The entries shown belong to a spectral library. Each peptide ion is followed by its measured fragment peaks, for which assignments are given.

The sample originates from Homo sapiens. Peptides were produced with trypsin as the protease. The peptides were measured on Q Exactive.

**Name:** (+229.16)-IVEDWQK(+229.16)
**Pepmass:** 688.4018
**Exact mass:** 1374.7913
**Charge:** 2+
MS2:
230.17 | 100 cleaved tag
686.40 | 40 b4
343.26 | 29 b1
376.28 | 29 y1
315.26 | 22 a1
690.42 | 22 y3
1033.56 | 13 y6
110.07 | 13
1220.69 | 12
442.32 | 12 b2
504.34 | 10 y2
805.45 | 9 y4
571.37 | 9 b3
934.49 | 8 y5
173.15 | 7
159.09 | 6 imm(W)
188.16 | 6
186.15 | 6
1217.68 | 6
844.48 | 6 a5
176.16 | 6
1000.53 | 6 b6
872.48 | 5 b5
288.20 | 5
1146.65 | 4
248.18 | 4
344.21 | 4
136.08 | 4
487.31 | 3 y2-NH3
344.15 | 3 int. VED
414.33 | 3 a2
588.39 | 3
372.17 | 3
283.14 | 3
459.24 | 3
301.21 | 3
1018.55 | 3
785.41 | 3
587.43 | 3
475.34 | 2
614.41 | 2
458.30 | 2
529.33 | 2
345.18 | 2
499.34 | 2
679.40 | 2 prec-H2O++
511.98 | 2
225.10 | 2
247.20 | 2
533.29 | 2
473.33 | 2
212.10 | 2
673.39 | 2 y3-NH3
684.35 | 2
305.89 | 2
706.16 | 2
605.28 | 2
409.77 | 2
266.99 | 2
223.13 | 2
219.82 | 2
210.96 | 2
247.99 | 2
181.14 | 2
Posterior probability: 0.99

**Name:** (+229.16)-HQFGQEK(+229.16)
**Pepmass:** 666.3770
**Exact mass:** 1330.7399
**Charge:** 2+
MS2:
230.17 | 100 cleaved tag
178.25 | 50
367.23 | 28 b1
495.29 | 24 b2
339.23 | 22 a1
690.40 | 16 y4
188.16 | 15
376.28 | 12 y1
467.29 | 12 a2
173.15 | 11
642.36 | 10 b3
186.15 | 9
837.47 | 9 y5
1176.63 | 9
1102.58 | 8
693.42 | 8
965.52 | 8 y6
505.32 | 8 y2
657.91 | 8
199.40 | 7
436.40 | 7
277.79 | 7
448.31 | 7
175.16 | 6
177.68 | 5
142.32 | 5
136.25 | 5
101.07 | 5 imm(Q)
122.25 | 5
110.07 | 5 imm(H)
144.11 | 5
146.12 | 5
114.62 | 4
102.56 | 4
Posterior probability: 0.99

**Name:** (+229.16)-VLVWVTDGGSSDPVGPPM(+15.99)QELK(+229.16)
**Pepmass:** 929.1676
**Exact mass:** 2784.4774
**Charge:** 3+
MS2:
541.39 | 100 b3
230.17 | 78 cleaved tag
442.32 | 73 b2
727.47 | 64 b4
1023.60 | 63 y7-CH4SO
376.28 | 62 y1
926.55 | 55 y6-CH4SO
489.36 | 45 y2
329.24 | 42 b1
826.54 | 40 b5
1087.60 | 31 y7
990.55 | 31 y6
746.46 | 29 y4
618.40 | 28 y3
1080.62 | 28 y8-CH4SO
169.13 | 20 int. PV-CO
1042.61 | 20 b7
110.07 | 20
829.50 | 18 y5-CH4SO
301.24 | 16 a1
155.08 | 16 int. GP
699.47 | 14 a4
159.09 | 13
343.25 | 13
472.30 | 12
897.55 | 12
653.38 | 11
632.36 | 10
729.44 | 10 y4-NH3
766.47 | 10
1144.63 | 10 y8
463.78 | 9
795.42 | 9
513.40 | 8 a3
178.24 | 8
882.46 | 8
490.32 | 8
252.13 | 7 int. GPP
414.33 | 7 a2
197.13 | 7 int. PV
176.15 | 6
315.26 | 6
519.28 | 6
879.55 | 6
1011.50 | 6
245.10 | 6 int. PM(+15.99)
1445.75 | 6 b12
335.17 | 6
196.06 | 6
1311.61 | 6
683.48 | 6
188.16 | 5
893.50 | 5 y5
1099.63 | 5 b8
181.09 | 5
1276.75 | 5 y10-CH4SO
1097.65 | 5
717.47 | 5
254.15 | 5 int. PVG
217.08 | 5 int. TD
136.07 | 5
803.48 | 5
798.55 | 5 a5
765.47 | 4
Posterior probability: 0.99